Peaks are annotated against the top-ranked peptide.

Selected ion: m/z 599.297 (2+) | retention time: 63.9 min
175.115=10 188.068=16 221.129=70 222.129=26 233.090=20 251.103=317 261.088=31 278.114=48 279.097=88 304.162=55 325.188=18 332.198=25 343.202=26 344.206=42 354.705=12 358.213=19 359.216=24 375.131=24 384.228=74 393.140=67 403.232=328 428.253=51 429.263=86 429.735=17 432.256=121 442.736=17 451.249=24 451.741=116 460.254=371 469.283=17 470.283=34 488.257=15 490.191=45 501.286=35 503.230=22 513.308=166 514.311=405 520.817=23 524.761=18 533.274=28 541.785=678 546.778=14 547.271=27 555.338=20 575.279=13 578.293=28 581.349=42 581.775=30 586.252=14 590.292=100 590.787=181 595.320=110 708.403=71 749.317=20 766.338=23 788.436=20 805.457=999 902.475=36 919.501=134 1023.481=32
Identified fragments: 304.162 y2 +ER, 432.256 y3 +K, 595.320 y4 +Y, 708.403 y5 +L, 354.705 y5++, 805.457 y6 +P, 403.232 y6++, 919.501 y7 +N, 460.254 y7++, 541.785 y8++ +Y, 279.097 b2 +DY, 393.140 b3 +N, 490.191 b4 +P, 766.338 b6 +LY, 1023.481 b8 +KE, 578.293 y4-NH3, 788.436 y6-NH3, 902.475 y7-NH3, 451.249 y7-H2O++, 451.741 y7-NH3++, 533.274 y8-NH3++, 261.088 b2-H2O, 375.131 b3-H2O, 586.252 b5-NH3, 749.317 b6-NH3, 251.103 a2, 590.292 parent-H2O++, 590.787 parent-NH3++, 278.114 internal YN, 325.188 internal NPL
Peptide: DYNPLYKER
Match probability: 99%
PTMs: none | Elemental formula: C54H80N14O17 | Theoretical neutral mass: 1196.5826 Da | Intensity explained: 75% | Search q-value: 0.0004 | Protein's organism: Homo sapiens | Neutral mass: 1196.579 Da | Order taken from the database: none

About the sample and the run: The sample material stems from Homo sapiens. Experimental condition: material: peripheral blood mononuclear cells; clinical group: acute myeloid leukemia; extract: HLA-bound peptides (immunoprecipitation). The peptides were not produced by a protease digestion step. Fragmentation technique: CID.